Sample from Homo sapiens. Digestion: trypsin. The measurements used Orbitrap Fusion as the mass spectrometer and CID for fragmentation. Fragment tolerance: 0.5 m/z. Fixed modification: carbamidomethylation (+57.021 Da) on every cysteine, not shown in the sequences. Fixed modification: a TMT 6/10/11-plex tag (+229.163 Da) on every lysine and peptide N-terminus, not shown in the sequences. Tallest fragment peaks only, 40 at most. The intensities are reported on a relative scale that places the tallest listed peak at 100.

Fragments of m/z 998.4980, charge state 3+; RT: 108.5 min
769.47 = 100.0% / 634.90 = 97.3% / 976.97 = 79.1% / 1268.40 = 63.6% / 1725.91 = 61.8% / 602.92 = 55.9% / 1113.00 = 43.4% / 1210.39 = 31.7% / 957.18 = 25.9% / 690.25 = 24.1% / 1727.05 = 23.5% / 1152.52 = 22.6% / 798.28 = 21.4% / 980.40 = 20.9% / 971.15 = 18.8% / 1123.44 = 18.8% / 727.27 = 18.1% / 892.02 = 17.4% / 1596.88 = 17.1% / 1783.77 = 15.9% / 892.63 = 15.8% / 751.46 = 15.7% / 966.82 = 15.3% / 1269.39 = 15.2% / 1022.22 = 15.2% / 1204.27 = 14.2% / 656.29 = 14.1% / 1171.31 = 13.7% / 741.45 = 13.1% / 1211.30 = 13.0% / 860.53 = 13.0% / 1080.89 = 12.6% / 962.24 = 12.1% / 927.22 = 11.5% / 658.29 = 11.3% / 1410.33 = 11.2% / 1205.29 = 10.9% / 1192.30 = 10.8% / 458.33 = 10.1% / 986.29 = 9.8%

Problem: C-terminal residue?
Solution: The residue is arginine (R).

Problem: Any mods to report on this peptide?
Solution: Yes. Modification(s): oxidation on M18.

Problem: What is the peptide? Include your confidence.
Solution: DLPTIPGVTSPSSDEPPM(ox)EASQSHLR, 0.99

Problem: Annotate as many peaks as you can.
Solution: 458.33 (b2), 634.90 (y11 2+), 656.29 (b4), 658.29 (y18 3+), 727.27 (y6), 741.45 (b13 2+ or a5), 751.46 (b5-H2O), 769.47 (b5), 798.28 (y7), 892.63 (y16 2+), 927.22 (y8), 986.29 (y18 2+), 1113.00 (y21 2+), 1123.44 (b9), 1171.31 (y10), 1210.39 (b10), 1211.30 (b10 isotope), 1268.40 (y11), 1269.39 (y11 isotope), 1410.33 (b25 2+), 1596.88 (b14), 1725.91 (b15), 1727.05 (b15 isotope), 1783.77 (y16)

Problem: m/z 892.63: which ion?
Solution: You are looking at y16 2+ at m/z 892.63, which corresponds to the last 16 residues (PSSDEPPMEASQSHLR), charge 2+.